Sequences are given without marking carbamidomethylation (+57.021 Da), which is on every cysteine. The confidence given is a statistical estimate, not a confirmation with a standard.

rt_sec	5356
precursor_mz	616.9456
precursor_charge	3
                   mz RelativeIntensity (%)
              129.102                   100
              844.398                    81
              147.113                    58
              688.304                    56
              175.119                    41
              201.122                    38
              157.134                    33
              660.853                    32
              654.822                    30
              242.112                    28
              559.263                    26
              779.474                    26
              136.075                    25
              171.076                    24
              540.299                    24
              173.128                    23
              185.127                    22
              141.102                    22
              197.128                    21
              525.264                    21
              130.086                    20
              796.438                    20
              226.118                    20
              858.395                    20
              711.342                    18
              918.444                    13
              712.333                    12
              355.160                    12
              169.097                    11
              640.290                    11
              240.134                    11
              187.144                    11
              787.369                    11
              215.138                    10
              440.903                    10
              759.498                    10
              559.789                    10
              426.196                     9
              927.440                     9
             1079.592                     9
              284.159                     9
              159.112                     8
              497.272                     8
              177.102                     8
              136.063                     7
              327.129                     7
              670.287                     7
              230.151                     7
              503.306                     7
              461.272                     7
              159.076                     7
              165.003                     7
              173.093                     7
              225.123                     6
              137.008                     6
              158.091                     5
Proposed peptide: APQEVDAFM(ox)GVESGHMK
Posterior probability: 0.99
Modifications: oxidation on M9; Elemental formula: C78H121N21O27S2; Monoisotopic mass: 1847.8182 Da; Precursor error: -1.8 ppm; Explained intensity: 43%; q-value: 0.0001; Observed mass: 1847.815 Da
Explained peaks:
129.102 → y1-H2O
844.398 → y8
147.113 → y1
688.304 → y6
559.263 → y5
141.102 → a2
525.264 → b5
130.086 → y1-NH3
858.395 → b8
355.160 → internal PQE
169.097 → b2
640.290 → b6
787.369 → y7
426.196 → b4
497.272 → a5
670.287 → y6-H2O

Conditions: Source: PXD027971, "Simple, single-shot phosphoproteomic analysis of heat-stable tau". Species in the dataset: Macaca mulatta and Rattus norvegicus. Experimental condition: material: dorsolateral prefrontal cortex; time: 15.5 years of age; age group: young; extract: heat-stable fraction, total lysate (unenriched). Protease used: trypsin. What were the spectra measured on? Q Exactive.